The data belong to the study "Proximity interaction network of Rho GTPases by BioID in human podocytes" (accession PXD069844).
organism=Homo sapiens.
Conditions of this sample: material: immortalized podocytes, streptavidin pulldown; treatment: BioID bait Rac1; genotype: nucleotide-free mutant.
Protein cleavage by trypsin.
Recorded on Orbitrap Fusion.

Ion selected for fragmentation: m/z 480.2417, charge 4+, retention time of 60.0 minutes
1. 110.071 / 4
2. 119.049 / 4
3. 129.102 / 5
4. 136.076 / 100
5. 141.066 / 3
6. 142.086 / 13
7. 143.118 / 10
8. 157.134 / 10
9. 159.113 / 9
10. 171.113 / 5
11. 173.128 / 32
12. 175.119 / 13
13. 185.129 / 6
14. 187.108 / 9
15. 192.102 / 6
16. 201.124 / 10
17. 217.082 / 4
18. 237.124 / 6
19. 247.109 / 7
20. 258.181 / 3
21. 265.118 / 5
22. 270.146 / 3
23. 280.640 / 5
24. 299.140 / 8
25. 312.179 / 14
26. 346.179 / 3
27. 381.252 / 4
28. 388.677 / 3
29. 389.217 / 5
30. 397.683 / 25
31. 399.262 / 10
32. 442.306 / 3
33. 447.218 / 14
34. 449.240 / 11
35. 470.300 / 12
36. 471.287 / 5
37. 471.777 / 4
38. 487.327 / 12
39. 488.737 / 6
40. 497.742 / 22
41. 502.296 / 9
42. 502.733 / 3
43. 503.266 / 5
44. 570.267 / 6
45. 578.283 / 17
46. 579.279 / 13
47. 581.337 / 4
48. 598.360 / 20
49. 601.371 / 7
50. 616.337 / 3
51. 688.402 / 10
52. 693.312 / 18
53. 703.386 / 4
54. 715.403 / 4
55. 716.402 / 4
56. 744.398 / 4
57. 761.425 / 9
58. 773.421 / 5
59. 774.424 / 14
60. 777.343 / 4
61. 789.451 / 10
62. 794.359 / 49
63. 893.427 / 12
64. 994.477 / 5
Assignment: K[Carboxymethyl]VLAQYYTVTDEHHR
Confidence: favoured, 75%
Next best: none found
Precursor neutral mass: 1916.938 Da
Peak labels:
  175.12 y1
  312.18 y2
  449.24 y3
  578.28 y4
  693.31 y5
  794.36 y6
  397.68 y6^2
  893.43 y7
  447.22 y7^2
  994.48 y8
  497.74 y8^2
  579.28 y9^2
  399.26 b3
  470.30 b4
  598.36 b5
  761.43 b6
  280.64 y4-H2O^2
  388.68 y6-H2O^2
  488.74 y8-H2O^2
  570.27 y9-H2O^2
  381.25 b3-H2O
  581.34 b5-NH3
  744.40 b6-NH3
  159.11 a1
  258.18 a2
  442.31 a4
  157.13 LA-CO internal
  173.13 TV-CO internal
  185.13 LA internal
  201.12 TV internal
  217.08 TD internal
  237.12 YT-CO internal
  247.11 YT-H2O internal
  265.12 YT internal
  110.07 imm. H
  136.08 imm. Y